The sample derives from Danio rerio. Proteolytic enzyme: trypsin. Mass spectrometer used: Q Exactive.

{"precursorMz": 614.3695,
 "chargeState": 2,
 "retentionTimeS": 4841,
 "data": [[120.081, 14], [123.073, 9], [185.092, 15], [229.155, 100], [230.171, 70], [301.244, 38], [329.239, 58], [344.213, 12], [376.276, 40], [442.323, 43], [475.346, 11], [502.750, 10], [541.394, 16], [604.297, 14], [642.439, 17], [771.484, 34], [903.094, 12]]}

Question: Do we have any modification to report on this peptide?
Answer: Yes. Modification list: a TMT 6/10/11-plex tag on the N-terminus.

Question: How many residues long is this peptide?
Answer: Length: 9 residues.

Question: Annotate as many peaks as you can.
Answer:
  229.155 y(2)
  329.239 b(1)
  442.323 b(2)
  541.394 b(3)
  642.439 b(4)
  771.484 b(5)
  301.244 a(1)
  230.171 cleaved tag

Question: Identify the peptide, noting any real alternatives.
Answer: [+229.1629]-VIVTEIDPI - 99%

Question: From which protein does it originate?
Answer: adenosylhomocysteinase (ahcy, Q803T5), residues 240 to 248.